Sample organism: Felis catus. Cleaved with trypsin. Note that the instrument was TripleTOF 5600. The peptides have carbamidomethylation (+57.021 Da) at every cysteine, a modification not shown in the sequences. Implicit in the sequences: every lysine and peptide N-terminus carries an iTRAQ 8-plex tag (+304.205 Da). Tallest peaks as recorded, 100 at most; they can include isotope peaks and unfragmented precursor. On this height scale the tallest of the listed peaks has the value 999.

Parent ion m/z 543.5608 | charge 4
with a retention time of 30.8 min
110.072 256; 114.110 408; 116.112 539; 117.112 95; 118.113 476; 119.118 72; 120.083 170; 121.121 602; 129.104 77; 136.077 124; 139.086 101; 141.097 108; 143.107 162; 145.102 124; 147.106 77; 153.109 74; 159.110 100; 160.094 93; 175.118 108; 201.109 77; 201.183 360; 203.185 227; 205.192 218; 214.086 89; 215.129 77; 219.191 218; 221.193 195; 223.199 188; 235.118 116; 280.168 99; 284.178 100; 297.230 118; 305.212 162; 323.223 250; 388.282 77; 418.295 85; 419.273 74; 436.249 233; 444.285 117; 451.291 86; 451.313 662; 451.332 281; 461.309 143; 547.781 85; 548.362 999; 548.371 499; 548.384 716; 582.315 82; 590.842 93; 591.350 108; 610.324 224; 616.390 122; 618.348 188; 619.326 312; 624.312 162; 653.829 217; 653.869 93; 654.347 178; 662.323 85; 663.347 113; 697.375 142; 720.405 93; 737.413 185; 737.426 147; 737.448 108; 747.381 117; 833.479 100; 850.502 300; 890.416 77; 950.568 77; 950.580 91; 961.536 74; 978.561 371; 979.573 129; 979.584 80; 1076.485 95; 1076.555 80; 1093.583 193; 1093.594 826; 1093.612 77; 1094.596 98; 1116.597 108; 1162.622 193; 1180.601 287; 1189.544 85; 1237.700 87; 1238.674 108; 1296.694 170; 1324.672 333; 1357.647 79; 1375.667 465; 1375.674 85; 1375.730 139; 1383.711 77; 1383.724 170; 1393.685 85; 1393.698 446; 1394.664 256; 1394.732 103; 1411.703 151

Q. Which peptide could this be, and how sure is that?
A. RFELQDSGSSVLPK (99%)

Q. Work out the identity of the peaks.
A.
b(6)	1093.594
y(1)	451.313
reporter ion	121.121
reporter ion	116.112
y(2)	548.371
reporter ion	118.113
b(10)-H2O	1393.698
reporter ion	114.110
b(5)	978.561
b(9)	1324.672
b(8)^2	619.326
b(4)	850.502
b(7)	1180.601
b(10)-NH3	1394.664
b(8)-H2O^2	610.324
b(9)-H2O^2	653.829
b(7)-H2O	1162.622
intact tag	305.212
b(10)	1411.703
b(3)	737.426
b(1)	461.309
b(11)-NH3^2	747.381
b(2)-NH3	591.350
b(4)-NH3	833.479
b(6) iso1	1094.596
reporter ion	117.112
b(3)-NH3	720.405
b(6)-NH3	1076.555
a(5)	950.568
a(10)	1383.711
b(5)-NH3	961.536
reporter ion	119.118

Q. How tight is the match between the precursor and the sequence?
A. Calc. m/z 543.5625, error -3.1 ppm.

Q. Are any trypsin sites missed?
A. 1, C-terminal to R1.

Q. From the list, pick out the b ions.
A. b1, b3, b4, b5, b6, b7, b8, b9 and b10.